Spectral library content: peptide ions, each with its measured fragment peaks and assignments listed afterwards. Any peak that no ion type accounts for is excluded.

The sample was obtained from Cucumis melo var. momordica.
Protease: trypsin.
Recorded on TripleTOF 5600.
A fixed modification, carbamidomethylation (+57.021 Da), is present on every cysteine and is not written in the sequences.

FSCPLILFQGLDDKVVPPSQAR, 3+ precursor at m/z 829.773
101.071	7	Q immonium
120.082	39	F immonium
133.043	27	C(cam) immonium
235.110	16	b2
377.129	33	b3-H2O
395.135	15	b3
558.304	7	y5
597.328	11	y11-H2O^2
655.351	100	y6
691.362	5	y13^2
754.423	28	y7
853.490	17	y8
981.588	9	y9
998.556	6	y18^2
1096.602	6	y10
1211.656	7	y11
1381.742	5	y13
1656.846	16	y15
1769.946	42	y16
1883.039	7	y17
2093.172	76	y19
P(correct): 99%

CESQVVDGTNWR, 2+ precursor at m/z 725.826
262.090	16	a2
290.081	38	b2
377.110	37	b3
487.161	38	b4-H2O
505.180	32	b4
587.209	18	b5-NH3
604.238	29	b5
615.303	28	y5-H2O
633.319	37	y5
703.300	16	b6
717.323	37	prec-NH3^2
730.327	52	y6-H2O
748.337	57	y6
829.394	45	y7-H2O
847.406	100	y7
928.470	48	y8-H2O
946.478	80	y8
1074.542	29	y9
1161.570	28	y10
P(correct): 99%

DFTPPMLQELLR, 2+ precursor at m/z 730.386
120.082	21	F immonium
235.108	32	a2
263.104	36	b2
288.201	5	y2
364.151	12	b3
548.810	100	y9^2
658.389	13	y5
771.472	7	y6
902.515	6	y7
999.568	31	y8
1096.617	49	y9
1197.661	14	y10
P(correct): 99%

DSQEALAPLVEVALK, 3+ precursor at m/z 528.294
101.072	3	Q immonium
175.072	2	a2
183.148	8	int. PL-CO
211.142	6	int. PL
216.098	2	int. SQ
260.199	4	y2
300.154	3	int. EVA
313.116	3	b3-H2O
314.172	2	int. EAL
329.146	4	int. QEA
331.125	2	b3
331.236	4	y3
430.303	6	y4
439.253	3	int. PLVE
460.164	6	b4
513.202	5	b5-H2O
514.181	4	b5-NH3
531.205	16	b5
559.344	19	y5
609.364	5	int. PLVEVA
616.293	3	a6
626.279	6	b6-H2O
644.286	11	b6
658.415	49	y6
697.315	4	b7-H2O
715.328	11	b7
771.495	23	y7
868.556	100	y8
939.592	6	y9
P(correct): 99%